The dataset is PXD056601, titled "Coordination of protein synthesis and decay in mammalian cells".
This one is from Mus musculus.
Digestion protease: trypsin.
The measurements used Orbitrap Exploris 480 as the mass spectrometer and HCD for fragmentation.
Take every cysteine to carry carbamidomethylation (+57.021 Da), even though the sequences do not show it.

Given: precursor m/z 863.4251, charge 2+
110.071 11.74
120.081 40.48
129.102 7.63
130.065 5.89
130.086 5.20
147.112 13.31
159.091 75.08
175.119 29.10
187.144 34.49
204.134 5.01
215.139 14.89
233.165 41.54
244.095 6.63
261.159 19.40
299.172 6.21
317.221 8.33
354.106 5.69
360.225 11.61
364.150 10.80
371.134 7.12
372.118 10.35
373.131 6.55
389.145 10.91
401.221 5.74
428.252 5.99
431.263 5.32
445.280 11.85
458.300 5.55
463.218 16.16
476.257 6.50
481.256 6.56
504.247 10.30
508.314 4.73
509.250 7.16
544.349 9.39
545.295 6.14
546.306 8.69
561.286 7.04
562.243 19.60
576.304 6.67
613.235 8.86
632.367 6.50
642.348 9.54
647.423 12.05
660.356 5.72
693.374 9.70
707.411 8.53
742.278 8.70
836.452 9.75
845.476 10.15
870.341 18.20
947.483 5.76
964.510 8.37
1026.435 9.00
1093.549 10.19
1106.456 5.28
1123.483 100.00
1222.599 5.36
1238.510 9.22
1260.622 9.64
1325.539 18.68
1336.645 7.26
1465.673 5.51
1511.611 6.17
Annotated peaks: {"147.112": "y1", "317.221": "y3", "445.280": "y4", "544.349": "y5", "707.411": "y6", "836.452": "y7", "964.510": "y8", "1093.549": "y9", "1222.599": "y10", "1336.645": "y11", "1465.673": "y12", "261.159": "b2", "504.247": "b4", "129.102": "y1-H2O", "130.086": "y1-NH3", "428.252": "y4-NH3", "947.483": "y8-NH3", "233.165": "a2", "299.172": "VQA internal", "120.081": "imm(F)"}
Leading candidate: FLENQ(deam)EQEYVQAVK, 95%
Chemical formula: C77H116N18O27
Precursor mass error: +5.7 ppm
Intensity explained: 29%
Measured neutral mass: 1724.836 Da